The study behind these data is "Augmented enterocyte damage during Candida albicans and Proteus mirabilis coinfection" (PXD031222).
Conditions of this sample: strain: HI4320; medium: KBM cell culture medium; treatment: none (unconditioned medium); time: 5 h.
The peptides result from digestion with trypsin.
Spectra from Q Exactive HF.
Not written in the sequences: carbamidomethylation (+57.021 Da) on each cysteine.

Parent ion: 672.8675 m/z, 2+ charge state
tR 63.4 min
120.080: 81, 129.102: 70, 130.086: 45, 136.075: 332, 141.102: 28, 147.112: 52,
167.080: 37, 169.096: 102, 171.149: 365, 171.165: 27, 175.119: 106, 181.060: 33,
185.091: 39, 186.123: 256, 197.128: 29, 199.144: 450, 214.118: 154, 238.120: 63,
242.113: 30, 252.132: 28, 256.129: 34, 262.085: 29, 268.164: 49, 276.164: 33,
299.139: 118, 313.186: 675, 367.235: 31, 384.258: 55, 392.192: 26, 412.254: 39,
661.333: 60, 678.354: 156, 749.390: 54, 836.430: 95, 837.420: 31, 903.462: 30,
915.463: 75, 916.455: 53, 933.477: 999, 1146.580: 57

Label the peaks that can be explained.
175.12,y1 +R
678.35,y6
749.39,y7 +A
836.43,y8 +S
933.48,y9 +P
1146.58,y11 +NV
199.14,b2 +VV
313.19,b3 +N
412.25,b4 +V
392.19,y3-NH3
661.33,y6-NH3
915.46,y9-H2O
916.46,y9-NH3
171.15,a2
384.26,a4
141.10,internal AP-CO
167.08,internal PS-H2O
169.10,internal AP
185.09,internal PS
186.12,internal VN-CO
197.13,internal VP
214.12,internal VN
238.12,internal PSA-H2O
256.13,internal PSA
120.08,Imm-F

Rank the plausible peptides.
  VVNVPSAPATFSR (0.99)

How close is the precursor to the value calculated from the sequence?
Against the calculated m/z of 672.8672, the error is +0.5 ppm.